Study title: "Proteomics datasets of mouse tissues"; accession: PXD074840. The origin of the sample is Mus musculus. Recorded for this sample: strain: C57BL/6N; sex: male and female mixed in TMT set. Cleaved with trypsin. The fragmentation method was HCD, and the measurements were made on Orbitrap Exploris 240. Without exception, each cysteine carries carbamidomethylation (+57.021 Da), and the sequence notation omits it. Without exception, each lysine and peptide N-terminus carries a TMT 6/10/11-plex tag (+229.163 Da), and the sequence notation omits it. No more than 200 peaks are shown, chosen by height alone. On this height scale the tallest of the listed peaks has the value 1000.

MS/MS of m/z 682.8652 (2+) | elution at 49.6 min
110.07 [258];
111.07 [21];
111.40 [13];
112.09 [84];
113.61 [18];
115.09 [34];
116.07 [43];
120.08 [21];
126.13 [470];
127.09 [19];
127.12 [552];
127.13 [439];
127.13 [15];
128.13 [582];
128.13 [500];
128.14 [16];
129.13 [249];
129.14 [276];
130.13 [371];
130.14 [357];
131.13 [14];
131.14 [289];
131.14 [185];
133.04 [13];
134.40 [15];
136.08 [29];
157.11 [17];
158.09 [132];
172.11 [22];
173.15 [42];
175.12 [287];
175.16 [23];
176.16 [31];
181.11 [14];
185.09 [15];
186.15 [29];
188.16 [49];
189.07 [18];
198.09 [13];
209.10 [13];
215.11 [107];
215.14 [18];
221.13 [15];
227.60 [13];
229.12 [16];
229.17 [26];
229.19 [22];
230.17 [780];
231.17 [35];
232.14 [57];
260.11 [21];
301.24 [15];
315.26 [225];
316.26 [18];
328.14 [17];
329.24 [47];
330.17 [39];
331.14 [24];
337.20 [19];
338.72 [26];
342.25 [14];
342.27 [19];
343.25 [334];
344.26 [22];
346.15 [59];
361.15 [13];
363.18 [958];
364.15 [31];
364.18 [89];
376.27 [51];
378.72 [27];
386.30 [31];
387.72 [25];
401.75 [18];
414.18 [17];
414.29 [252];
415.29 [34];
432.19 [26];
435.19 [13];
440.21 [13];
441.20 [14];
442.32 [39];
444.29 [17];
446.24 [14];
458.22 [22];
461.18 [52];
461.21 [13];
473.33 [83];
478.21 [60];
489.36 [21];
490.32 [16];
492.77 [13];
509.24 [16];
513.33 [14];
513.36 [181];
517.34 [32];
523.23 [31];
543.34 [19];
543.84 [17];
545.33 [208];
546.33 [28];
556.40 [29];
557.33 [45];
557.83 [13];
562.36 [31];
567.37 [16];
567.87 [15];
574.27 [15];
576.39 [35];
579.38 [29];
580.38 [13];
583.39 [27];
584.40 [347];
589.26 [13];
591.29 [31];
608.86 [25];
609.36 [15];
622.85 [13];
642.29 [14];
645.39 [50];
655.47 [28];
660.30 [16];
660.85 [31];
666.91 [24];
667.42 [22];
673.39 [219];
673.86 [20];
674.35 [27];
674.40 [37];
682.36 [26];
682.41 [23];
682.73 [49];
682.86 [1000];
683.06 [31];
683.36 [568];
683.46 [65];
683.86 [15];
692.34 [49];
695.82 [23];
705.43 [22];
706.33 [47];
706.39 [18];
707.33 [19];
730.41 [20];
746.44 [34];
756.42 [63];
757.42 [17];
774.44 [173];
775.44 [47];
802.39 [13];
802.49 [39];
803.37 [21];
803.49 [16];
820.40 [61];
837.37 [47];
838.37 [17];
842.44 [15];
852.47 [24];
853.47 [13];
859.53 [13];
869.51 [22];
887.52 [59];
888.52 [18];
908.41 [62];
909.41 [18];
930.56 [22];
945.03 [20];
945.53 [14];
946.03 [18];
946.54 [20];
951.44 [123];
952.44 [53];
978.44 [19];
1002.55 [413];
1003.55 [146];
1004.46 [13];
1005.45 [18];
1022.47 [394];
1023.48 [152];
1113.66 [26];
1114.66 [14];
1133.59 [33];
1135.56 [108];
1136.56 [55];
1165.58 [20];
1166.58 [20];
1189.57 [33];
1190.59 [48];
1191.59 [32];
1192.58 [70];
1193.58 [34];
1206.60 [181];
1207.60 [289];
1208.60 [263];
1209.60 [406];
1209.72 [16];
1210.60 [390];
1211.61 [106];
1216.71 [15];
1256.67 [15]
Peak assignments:
| m/z | ion |
|---|---|
| 175.12 | y1 +R |
| 232.14 | y2 +G |
| 363.18 | y3 +M |
| 478.21 | y4 +D |
| 591.29 | y5 +L |
| 692.34 | y6 +T |
| 820.40 | y7 +Q |
| 951.44 | y8 +M |
| 1022.47 | y9 +A |
| 343.25 | b1 +I |
| 414.29 | b2 +A |
| 545.33 | b3 +M |
| 673.39 | b4 +Q |
| 774.44 | b5 +T |
| 887.52 | b6 +L |
| 1002.55 | b7 +D |
| 1133.59 | b8 +M |
| 157.11 | y1-H2O |
| 158.09 | y1-NH3 |
| 215.11 | y2-NH3 |
| 346.15 | y3-NH3 |
| 461.18 | y4-NH3 |
| 574.27 | y5-NH3 |
| 802.39 | y7-H2O |
| 803.37 | y7-NH3 |
| 1004.46 | y9-H2O |
| 1005.45 | y9-NH3 |
| 756.42 | b5-H2O |
| 869.51 | b6-H2O |
| 315.26 | a1 |
| 386.30 | a2 |
| 517.34 | a3 |
| 645.39 | a4 |
| 746.44 | a5 |
| 859.53 | a6 |
| 673.86 | p-H2O^2 |
| 674.35 | p-NH3^2 |
| 682.86 | p^2 |
| 189.07 | internal MG |
| 215.14 | internal TL |
| 229.12 | internal LD |
| 260.11 | internal MQ |
| 330.17 | internal TLD |
| 331.14 | internal AMQ |
| 361.15 | internal MQT |
| 432.19 | internal AMQT |
| 458.22 | internal QTLD |
| 461.21 | internal TLDM |
| 112.09 | imm R-NH3 |
| 230.17 | tag ion |
| 126.13 | reporter ion |
| 127.12 | reporter ion |
| 127.13 | reporter ion |
| 127.13 | reporter ion |
| 128.13 | reporter ion |
| 128.13 | reporter ion |
| 128.14 | reporter ion |
| 129.13 | reporter ion |
| 129.14 | reporter ion |
| 130.13 | reporter ion |
| 130.14 | reporter ion |
| 131.13 | reporter ion |
| 131.14 | reporter ion |
| 131.14 | reporter ion |
| 231.17 | tag ion+i |
| 316.26 | a1+i |
| 344.26 | b1+i |
| 364.18 | y3+i |
| 415.29 | b2+i |
| 546.33 | b3+i |
| 674.40 | b4+i |
| 683.36 | p^2+i |
| 683.86 | p^2+2i |
| 775.44 | b5+i |
| 888.52 | b6+i |
| 952.44 | y8+i |
| 1003.55 | b7+i |
| 1023.48 | y9+i |
First choice: IAMQTLDMGR [secure, 99%]
Chemical formula: C54[13C]4H102N15[15N]O17S2
Monoisotopic mass: 1363.7155 Da
Precursor mass error: +0.3 ppm
Share of listed intensity explained: 70%
Backbone bonds with an ion: 9 of 9
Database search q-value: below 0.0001
Protein match: Short-chain specific acyl-CoA dehydrogenase, mitochondrial (Acads, Q07417)
Protein positions: 263-272
Taxon: Mus musculus